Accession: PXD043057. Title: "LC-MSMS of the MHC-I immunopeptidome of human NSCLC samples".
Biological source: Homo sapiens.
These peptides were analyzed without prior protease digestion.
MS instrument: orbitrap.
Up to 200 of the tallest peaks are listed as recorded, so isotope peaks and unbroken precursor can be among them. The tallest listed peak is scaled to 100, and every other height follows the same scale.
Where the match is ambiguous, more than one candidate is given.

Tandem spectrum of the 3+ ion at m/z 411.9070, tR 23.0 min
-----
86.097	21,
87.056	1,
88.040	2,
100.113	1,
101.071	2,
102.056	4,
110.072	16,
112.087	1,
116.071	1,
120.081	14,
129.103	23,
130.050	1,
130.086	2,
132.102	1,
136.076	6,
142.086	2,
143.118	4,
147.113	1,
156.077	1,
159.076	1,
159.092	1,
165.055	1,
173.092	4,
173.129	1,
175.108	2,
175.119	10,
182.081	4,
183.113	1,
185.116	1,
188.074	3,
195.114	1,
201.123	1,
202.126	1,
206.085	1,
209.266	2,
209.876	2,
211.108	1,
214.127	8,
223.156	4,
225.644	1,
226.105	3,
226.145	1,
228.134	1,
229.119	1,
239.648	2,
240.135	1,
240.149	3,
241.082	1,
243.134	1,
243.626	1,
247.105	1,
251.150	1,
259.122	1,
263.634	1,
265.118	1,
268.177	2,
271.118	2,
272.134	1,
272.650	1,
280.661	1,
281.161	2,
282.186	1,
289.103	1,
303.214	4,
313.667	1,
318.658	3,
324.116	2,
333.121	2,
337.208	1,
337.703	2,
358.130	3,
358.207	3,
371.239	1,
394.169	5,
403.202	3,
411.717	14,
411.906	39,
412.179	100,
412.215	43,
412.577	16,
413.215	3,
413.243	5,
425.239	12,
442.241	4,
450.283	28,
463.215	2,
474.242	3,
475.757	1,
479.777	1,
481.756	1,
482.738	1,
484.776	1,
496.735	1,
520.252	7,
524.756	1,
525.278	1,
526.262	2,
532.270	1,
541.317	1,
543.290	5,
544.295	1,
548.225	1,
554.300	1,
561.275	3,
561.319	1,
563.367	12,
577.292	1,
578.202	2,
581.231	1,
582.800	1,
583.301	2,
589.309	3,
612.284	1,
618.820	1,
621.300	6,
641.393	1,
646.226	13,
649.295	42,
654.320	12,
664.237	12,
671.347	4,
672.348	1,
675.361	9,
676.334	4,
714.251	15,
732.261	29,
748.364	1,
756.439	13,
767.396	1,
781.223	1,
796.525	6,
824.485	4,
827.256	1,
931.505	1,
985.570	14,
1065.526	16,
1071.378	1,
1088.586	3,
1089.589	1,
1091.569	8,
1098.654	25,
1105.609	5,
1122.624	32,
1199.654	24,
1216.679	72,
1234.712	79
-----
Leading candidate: KREEQLFKR
Reliability: very strong
Formula: C54H92N18O15
Theoretical neutral mass: 1232.6990 Da
Error: +0.2 ppm
Intensity explained: 18%
Backbone bonds with an ion: 6 of 8
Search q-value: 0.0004
Order not shown by the fragments: R2-E4
Ions assigned: 86.097 imm. L/I | 101.071 imm. Q | 102.056 imm. E | 112.087 imm. R-NH3 | 120.081 imm. F | 175.119 y1 | 225.644 y3 2+ | 263.634 b4-NH3 2+ | 268.177 b2-NH3 | 282.186 y4 2+ | 303.214 y2 | 337.703 y5-NH3 2+ | 411.906 prec 3+ | 450.283 y3 | 525.278 b4-H2O | 526.262 b4-NH3 | 543.290 b4 | 544.295 b4 isotope | 563.367 y4 | 654.320 b5-NH3 | 671.347 b5 | 672.348 b5 isotope | 931.505 b7 | 1088.586 y8-NH3 | 1089.589 y8-NH3 isotope | 1105.609 y8